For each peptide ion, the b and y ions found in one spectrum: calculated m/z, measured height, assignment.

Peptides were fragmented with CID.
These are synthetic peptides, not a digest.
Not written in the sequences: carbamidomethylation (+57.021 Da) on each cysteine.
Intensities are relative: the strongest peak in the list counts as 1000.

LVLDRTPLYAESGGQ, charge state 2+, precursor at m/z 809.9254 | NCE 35
261.12 | 41 "y3"
326.24 | 25 "b3"
348.15 | 195 "y4"
398.24 | 2 "b7^2"
441.27 | 48 "b4"
477.19 | 198 "y5"
536.31 | 6 "b9^2"
548.23 | 500 "y6"
571.83 | 23 "b10^2"
597.37 | 186 "b5"
636.35 | 50 "b11^2"
647.31 | 46 "y12^2"
679.87 | 162 "b12^2"
698.42 | 495 "b6"
703.85 | 782 "y13^2"
708.38 | 62 "b13^2"
711.29 | 542 "y7"
736.89 | 476 "b14^2"
753.38 | 39 "y14^2"
795.47 | 16 "b7"
824.38 | 20 "y8"
908.56 | 779 "b8"
921.43 | 477 "y9"
1022.48 | 140 "y10"
1071.62 | 1000 "b9"
1142.66 | 558 "b10"
1178.58 | 76 "y11"
1271.70 | 483 "b11"
1293.61 | 217 "y12"
1358.73 | 189 "b12"
1406.69 | 91 "y13"
1415.75 | 102 "b13"
1472.77 | 158 "b14"
1505.76 | 3 "y14"

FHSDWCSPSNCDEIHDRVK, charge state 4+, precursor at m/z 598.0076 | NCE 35
173.11 | 1 "y4^3"
186.59 | 2 "b3^2"
244.10 | 3 "b4^2"
246.18 | 1 "y2"
256.49 | 1 "y6^3"
259.16 | 1 "y4^2"
285.13 | 17 "b2"
299.50 | 2 "y7^3"
337.14 | 43 "b5^2"
372.17 | 9 "b3"
384.23 | 8 "y6^2"
391.19 | 4 "y9^3"
402.28 | 9 "y3"
417.16 | 138 "b6^2"
429.20 | 8 "y10^3"
458.21 | 3 "y11^3"
460.67 | 318 "b7^2"
487.19 | 19 "b4"
490.56 | 430 "y12^3"
506.26 | 8 "y8^2"
509.20 | 11 "b8^2"
517.31 | 9 "y4"
519.58 | 144 "y13^3"
552.71 | 17 "b9^2"
572.92 | 52 "y14^3"
586.28 | 33 "y9^2"
609.74 | 2 "b10^2"
634.95 | 17 "y15^3"
643.30 | 26 "y10^2"
654.37 | 2 "y5"
663.25 | 4 "b16^3"
673.27 | 33 "b5"
673.29 | 33 "y16^3"
686.82 | 51 "y11^2"
689.75 | 8 "b11^2"
702.30 | 7 "y17^3"
735.34 | 1000 "y12^2"
747.98 | 29 "y18^3"
748.31 | 29 "b18^3"
767.45 | 7 "y6"
778.86 | 567 "y13^2"
811.79 | 6 "b13^2"
833.30 | 44 "b6"
858.88 | 33 "y14^2"
896.49 | 1 "y7"
920.34 | 76 "b7"
936.86 | 1 "b15^2"
1011.52 | 1 "y8"
1017.39 | 1 "b8"
1121.47 | 1 "y18^2"

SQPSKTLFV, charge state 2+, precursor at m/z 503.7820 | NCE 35
216.10 | 400 "b2"
265.15 | 34 "y2"
304.19 | 1 "y5^2"
313.15 | 24 "b3"
315.17 | 1 "b6^2"
371.71 | 2 "b7^2"
378.24 | 2 "y3"
396.24 | 167 "y7^2"
400.18 | 4 "b4"
445.24 | 87 "b8^2"
460.27 | 2 "y8^2"
479.29 | 6 "y4"
528.28 | 4 "b5"
607.38 | 6 "y5"
629.33 | 4 "b6"
694.41 | 9 "y6"
742.41 | 43 "b7"
791.47 | 1000 "y7"
889.48 | 31 "b8"
919.52 | 1 "y8"

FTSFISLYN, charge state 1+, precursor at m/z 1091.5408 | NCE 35
336.16 | 10 "b3"
409.21 | 9 "y3"
483.22 | 51 "b4"
496.24 | 117 "y4"
596.31 | 235 "b5"
609.32 | 96 "y5"
683.34 | 225 "b6"
756.39 | 59 "y6"
796.42 | 619 "b7"
843.42 | 93 "y7"
959.49 | 1000 "b8"

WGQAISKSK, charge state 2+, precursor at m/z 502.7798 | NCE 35
147.11 | 93 "y1"
225.14 | 25 "y4^2"
234.14 | 155 "y2"
244.11 | 116 "b2"
317.20 | 18 "y6^2"
362.24 | 742 "y3"
372.17 | 617 "b3"
381.23 | 135 "y7^2"
386.21 | 786 "b7^2"
409.74 | 110 "y8^2"
429.73 | 125 "b8^2"
443.20 | 346 "b4"
449.27 | 682 "y4"
556.29 | 221 "b5"
562.36 | 400 "y5"
633.39 | 612 "y6"
643.32 | 1000 "b6"
761.45 | 283 "y7"
771.41 | 149 "b7"
818.47 | 375 "y8"
858.45 | 305 "b8"

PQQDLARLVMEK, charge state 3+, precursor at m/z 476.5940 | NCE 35
147.11 | 76 "y1"
204.10 | 4 "y3^2"
226.12 | 256 "b2"
276.16 | 38 "y2"
310.18 | 4 "y5^2"
354.18 | 63 "b3"
388.23 | 32 "y6^2"
405.22 | 120 "b7^2"
407.20 | 92 "y3"
423.75 | 40 "y7^2"
461.76 | 175 "b8^2"
469.20 | 271 "b4"
480.29 | 104 "y8^2"
506.26 | 33 "y4"
511.29 | 257 "b9^2"
537.80 | 177 "y9^2"
576.81 | 122 "b10^2"
582.29 | 63 "b5"
601.83 | 1000 "y10^2"
619.35 | 58 "y5"
641.33 | 314 "b11^2"
653.33 | 21 "b6"
665.86 | 896 "y11^2"
775.45 | 10 "y6"
809.43 | 28 "b7"
846.49 | 9 "y7"
922.51 | 25 "b8"
959.57 | 16 "y8"
1021.58 | 40 "b9"
1074.60 | 21 "y9"
1152.62 | 7 "b10"
1202.66 | 1 "y10"

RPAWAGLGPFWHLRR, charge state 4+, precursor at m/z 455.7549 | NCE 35
148.77 | 1 "y3^3"
163.10 | 1 "b3^2"
166.11 | 10 "y2^2"
175.12 | 85 "y1"
194.46 | 4 "y4^3"
222.66 | 11 "y3^2"
254.16 | 133 "b2"
256.14 | 41 "b4^2"
256.49 | 41 "y5^3"
291.19 | 10 "y4^2"
291.66 | 204 "b5^2"
305.51 | 8 "y6^3"
320.17 | 108 "b6^2"
325.20 | 71 "b3"
331.22 | 3 "y2"
337.86 | 114 "y7^3"
356.87 | 162 "y8^3"
376.71 | 487 "b7^2"
384.22 | 59 "y5^2"
394.56 | 167 "y9^3"
405.22 | 376 "b8^2"
413.57 | 394 "y10^3"
437.25 | 399 "y11^3"
444.30 | 53 "y3"
457.76 | 2 "y6^2"
497.27 | 22 "b13^3"
499.27 | 47 "y12^3"
506.29 | 542 "y7^2"
511.28 | 110 "b4"
522.95 | 215 "y13^3"
527.29 | 30 "b10^2"
534.80 | 1000 "y8^2"
549.30 | 18 "b14^3"
555.30 | 63 "y14^3"
581.36 | 16 "y4"
582.31 | 334 "b5"
591.34 | 257 "y9^2"
619.85 | 826 "y10^2"
620.32 | 826 "b11^2"
639.34 | 131 "b6"
655.37 | 259 "y11^2"
688.85 | 1 "b12^2"
745.40 | 4 "b13^2"
748.41 | 4 "y12^2"
752.42 | 26 "b7"
767.44 | 2 "y5"
809.44 | 14 "b8"
823.45 | 1 "b14^2"
832.45 | 1 "y14^2"
914.51 | 1 "y6"
1068.58 | 1 "y8"

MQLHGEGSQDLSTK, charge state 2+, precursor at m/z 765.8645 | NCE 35
248.16 | 26 "y2"
260.11 | 87 "b2"
335.19 | 106 "y3"
373.19 | 77 "b3"
377.17 | 5 "b7^2"
389.70 | 4 "y7^2"
418.21 | 2 "y8^2"
448.28 | 260 "y4"
510.25 | 233 "b4"
511.24 | 42 "y10^2"
542.23 | 28 "b10^2"
563.30 | 80 "y5"
567.27 | 88 "b5"
579.77 | 439 "y11^2"
598.77 | 6 "b11^2"
636.31 | 273 "y12^2"
642.29 | 9 "b12^2"
691.36 | 92 "y6"
692.81 | 19 "b13^2"
696.31 | 243 "b6"
700.34 | 36 "y13^2"
753.33 | 48 "b7"
778.39 | 48 "y7"
835.42 | 343 "y8"
840.37 | 43 "b8"
964.46 | 151 "y9"
968.43 | 48 "b9"
1021.48 | 1000 "y10"
1083.45 | 394 "b10"
1158.54 | 473 "y11"
1196.54 | 226 "b11"
1271.62 | 223 "y12"
1283.57 | 88 "b12"
1384.62 | 29 "b13"
1399.68 | 4 "y13"

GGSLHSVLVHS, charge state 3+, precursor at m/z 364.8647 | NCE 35
106.05 | 9 "y1"
115.05 | 41 "b2"
171.59 | 3 "y3^2"
202.08 | 22 "b3"
226.62 | 8 "b5^2"
228.13 | 108 "y4^2"
243.11 | 23 "y2"
270.13 | 4 "b6^2"
277.67 | 25 "y5^2"
315.17 | 154 "b4"
319.67 | 145 "b7^2"
321.18 | 1000 "y6^2"
342.18 | 147 "y3"
376.21 | 26 "b8^2"
389.71 | 84 "y7^2"
425.74 | 1 "b9^2"
446.26 | 128 "y8^2"
452.23 | 18 "b5"
455.26 | 448 "y4"
489.77 | 932 "y9^2"
494.27 | 31 "b10^2"
518.28 | 30 "y10^2"
539.26 | 1 "b6"
554.33 | 24 "y5"
638.33 | 18 "b7"
641.36 | 24 "y6"
751.41 | 1 "b8"
778.42 | 1 "y7"
850.48 | 1 "b9"

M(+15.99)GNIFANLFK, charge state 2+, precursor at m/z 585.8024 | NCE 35
205.06 | 147 "b2"
294.18 | 181 "y2"
319.11 | 243 "b3"
370.21 | 40 "y6^2"
407.27 | 169 "y3"
432.19 | 397 "b4"
512.28 | 88 "y9^2"
521.31 | 346 "y4"
579.26 | 106 "b5"
592.35 | 248 "y5"
650.30 | 45 "b6"
739.41 | 1000 "y6"
764.34 | 82 "b7"
852.50 | 376 "y7"
877.42 | 120 "b8"
966.54 | 111 "y8"
1023.56 | 135 "y9"
1024.49 | 141 "b9"

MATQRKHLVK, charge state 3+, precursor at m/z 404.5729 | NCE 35
147.11 | 80 "y1"
203.08 | 55 "b2"
246.18 | 58 "y2"
312.71 | 26 "y5^2"
359.27 | 137 "y3"
390.76 | 40 "y6^2"
427.23 | 35 "b7^2"
432.19 | 55 "b4"
454.79 | 142 "y7^2"
483.77 | 17 "b8^2"
496.32 | 240 "y4"
505.32 | 855 "y8^2"
533.30 | 469 "b9^2"
540.84 | 1000 "y9^2"
716.39 | 24 "b6"